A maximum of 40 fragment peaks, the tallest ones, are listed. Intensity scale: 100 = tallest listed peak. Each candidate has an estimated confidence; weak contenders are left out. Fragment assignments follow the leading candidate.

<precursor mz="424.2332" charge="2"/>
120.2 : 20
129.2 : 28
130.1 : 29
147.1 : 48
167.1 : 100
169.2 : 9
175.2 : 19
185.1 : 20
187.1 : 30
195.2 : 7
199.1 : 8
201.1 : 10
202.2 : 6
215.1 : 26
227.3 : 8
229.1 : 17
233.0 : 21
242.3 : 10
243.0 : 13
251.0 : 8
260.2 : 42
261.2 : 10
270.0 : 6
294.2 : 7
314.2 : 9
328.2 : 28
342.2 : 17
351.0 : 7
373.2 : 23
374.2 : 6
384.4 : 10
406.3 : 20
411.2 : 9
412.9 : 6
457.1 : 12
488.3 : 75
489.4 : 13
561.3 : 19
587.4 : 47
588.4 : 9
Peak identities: y4 488.3, y1 147.1, y5 587.4, y2 260.2, y1-17 130.1, y1-18 129.2, y3 373.2, a2 233.0, b3-18 342.2, y4 iso1 489.4, b2-18 243.0, b4-18 457.1, y2-18 242.3, y5^2 294.2, y3 iso1 374.2
Proposed peptides:
1. EMVDLLK [near certain]
Modifications: none
Theoretical neutral mass: 846.4521 Da
Bond coverage: 5 of 6
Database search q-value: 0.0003
Protein: NAD(P) transhydrogenase subunit beta (pntB, A0A1S1P869)
Position in protein: 332-338
Taxon: Methylorubrum extorquens
Observed mass: 846.452 Da
Stretches of unproven order: E1-M2

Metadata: The sample analysed here came from Methylorubrum extorquens PA1. Conditions of this sample: strain: PA1; material: bacterial cells. Proteins were proteolysed with trypsin. Instrument used: Orbitrap Fusion. Fragmentation used: HCD. The fragment scans are low resolution (about ±0.5 m/z).